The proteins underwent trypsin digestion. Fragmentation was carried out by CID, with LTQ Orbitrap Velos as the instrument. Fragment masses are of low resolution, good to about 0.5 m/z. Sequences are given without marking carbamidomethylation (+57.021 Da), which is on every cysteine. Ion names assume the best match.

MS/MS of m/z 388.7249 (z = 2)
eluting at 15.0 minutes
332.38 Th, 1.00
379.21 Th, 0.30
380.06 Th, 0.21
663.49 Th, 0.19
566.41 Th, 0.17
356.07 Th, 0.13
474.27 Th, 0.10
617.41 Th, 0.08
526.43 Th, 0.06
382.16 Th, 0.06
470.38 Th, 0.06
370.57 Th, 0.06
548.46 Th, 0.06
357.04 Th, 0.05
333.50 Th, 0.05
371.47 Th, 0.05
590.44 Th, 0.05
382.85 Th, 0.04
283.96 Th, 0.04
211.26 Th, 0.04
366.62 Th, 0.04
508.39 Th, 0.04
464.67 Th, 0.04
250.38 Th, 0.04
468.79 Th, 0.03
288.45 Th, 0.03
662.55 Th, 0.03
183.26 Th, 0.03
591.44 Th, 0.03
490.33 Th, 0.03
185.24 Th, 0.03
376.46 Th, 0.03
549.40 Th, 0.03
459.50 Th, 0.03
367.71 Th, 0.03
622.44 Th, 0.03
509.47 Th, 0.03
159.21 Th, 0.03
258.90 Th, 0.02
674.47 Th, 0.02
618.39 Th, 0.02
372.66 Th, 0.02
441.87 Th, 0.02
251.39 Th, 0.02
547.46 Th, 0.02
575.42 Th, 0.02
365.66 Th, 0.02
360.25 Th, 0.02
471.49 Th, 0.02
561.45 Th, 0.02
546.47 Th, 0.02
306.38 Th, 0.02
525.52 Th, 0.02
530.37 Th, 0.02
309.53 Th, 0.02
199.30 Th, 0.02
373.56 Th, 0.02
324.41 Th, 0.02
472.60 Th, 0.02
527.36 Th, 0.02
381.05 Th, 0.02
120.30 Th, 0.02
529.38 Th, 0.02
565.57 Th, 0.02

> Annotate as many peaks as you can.
566.41: y5, 663.49: y6 +P, 332.38: y6 2+, 211.26: b2 +IP, 250.38: b3-H2O, 183.26: a2

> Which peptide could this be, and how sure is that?
IPGPVCK[Label:13C(6)]
Reliability: very likely, 95%
Lower-ranked matches: none

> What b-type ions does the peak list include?
b2.

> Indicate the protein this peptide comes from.
Ribosome biogenesis protein BRX1 homolog (BRIX1, Q8TDN6), residues 47 to 53.